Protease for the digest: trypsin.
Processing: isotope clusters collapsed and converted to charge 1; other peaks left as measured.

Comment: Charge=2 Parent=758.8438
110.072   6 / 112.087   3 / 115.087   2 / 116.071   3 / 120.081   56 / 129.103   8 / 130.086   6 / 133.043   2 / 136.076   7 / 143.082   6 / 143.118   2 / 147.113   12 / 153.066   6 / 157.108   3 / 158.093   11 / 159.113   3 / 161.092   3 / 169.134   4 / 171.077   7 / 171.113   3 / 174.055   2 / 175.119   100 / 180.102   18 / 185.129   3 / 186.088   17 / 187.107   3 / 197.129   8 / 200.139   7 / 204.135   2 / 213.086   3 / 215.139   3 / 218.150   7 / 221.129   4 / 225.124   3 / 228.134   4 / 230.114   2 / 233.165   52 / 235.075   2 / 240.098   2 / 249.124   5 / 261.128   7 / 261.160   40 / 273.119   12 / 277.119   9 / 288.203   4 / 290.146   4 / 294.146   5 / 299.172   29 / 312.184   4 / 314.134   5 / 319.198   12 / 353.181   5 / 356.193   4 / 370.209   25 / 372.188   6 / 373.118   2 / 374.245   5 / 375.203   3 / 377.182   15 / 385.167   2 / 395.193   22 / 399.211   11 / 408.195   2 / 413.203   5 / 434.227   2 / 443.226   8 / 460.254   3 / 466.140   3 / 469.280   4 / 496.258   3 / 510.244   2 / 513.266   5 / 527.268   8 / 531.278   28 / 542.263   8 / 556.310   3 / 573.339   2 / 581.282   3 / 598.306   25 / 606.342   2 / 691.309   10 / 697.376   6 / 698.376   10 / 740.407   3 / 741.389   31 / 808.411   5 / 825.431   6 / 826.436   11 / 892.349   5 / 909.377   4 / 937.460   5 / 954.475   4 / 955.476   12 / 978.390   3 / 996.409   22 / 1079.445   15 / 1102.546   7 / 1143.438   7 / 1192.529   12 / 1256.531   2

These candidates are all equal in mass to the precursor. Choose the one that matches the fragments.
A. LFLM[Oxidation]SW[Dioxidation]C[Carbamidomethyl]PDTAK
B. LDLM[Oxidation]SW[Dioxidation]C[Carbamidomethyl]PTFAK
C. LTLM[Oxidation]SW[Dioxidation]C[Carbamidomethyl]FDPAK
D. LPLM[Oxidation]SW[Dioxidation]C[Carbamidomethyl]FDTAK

Choice A, LFLM[Oxidation]SW[Dioxidation]C[Carbamidomethyl]PDTAK.

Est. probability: 0.90
Matched peaks: 120.081 is immonium F, 129.103 is y1-H2O, 130.086 is y1-NH3, 133.043 is immonium C(cam), 147.113 is y1, 200.139 is y2-H2O, 218.150 is y2, 233.165 is a2, 261.160 is b2, 314.134 is int. PDT, 319.198 is y3, 373.118 is int. C[Carbamidomethyl]PD, 374.245 is b3, 408.195 is int. FLM[Oxidation], 434.227 is y4, 466.140 is int. SW[Dioxidation]C[Carbamidomethyl], 513.266 is y5-H2O, 531.278 is y5, 691.309 is y6, 892.349 is y7-NH3, 909.377 is y7, 996.409 is y8, 1079.445 is y9-CH4SO, 1143.438 is y9, 1192.529 is y10-CH4SO, 1256.531 is y10